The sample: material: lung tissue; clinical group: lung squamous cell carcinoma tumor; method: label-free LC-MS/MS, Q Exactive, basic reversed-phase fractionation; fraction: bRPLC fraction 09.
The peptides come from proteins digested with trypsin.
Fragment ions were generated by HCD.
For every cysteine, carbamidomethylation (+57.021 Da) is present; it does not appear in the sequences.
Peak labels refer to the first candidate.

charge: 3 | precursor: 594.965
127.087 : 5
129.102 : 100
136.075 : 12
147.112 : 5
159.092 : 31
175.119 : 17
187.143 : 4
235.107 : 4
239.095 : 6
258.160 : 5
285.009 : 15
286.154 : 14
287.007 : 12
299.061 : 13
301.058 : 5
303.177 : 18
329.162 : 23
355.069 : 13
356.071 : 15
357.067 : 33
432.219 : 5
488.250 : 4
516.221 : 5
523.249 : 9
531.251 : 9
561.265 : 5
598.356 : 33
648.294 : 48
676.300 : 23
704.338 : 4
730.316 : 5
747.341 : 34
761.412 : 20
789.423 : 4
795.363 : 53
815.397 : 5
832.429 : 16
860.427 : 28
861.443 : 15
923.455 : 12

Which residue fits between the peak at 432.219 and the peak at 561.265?
Gap: 129.046 | Match: glutamate (E) | Residue mass: 129.043

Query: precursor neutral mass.
1781.873 Da, the result of (m/z minus 1.00728) times 3.

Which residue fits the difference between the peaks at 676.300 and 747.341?
It works out to 71.041, which fits alanine (A) (residue mass 71.037).

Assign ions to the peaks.
y6 795.363; y5 648.294; b6 747.341; b7 860.427; b5 676.300; y2 303.177; y1 175.119; a7 832.429; y2-NH3 286.154; y7 923.455; y3 432.219; y4 561.265; b6-NH3 730.316

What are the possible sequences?
#1 (+43.01)-AFREEAIKFSEEQR, 99%

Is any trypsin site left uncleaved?
The count is 2, after R3 and K8.

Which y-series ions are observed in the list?
y1, y2, y3, y4, y5, y6 and y7.

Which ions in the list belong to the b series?
b5, b6 and b7.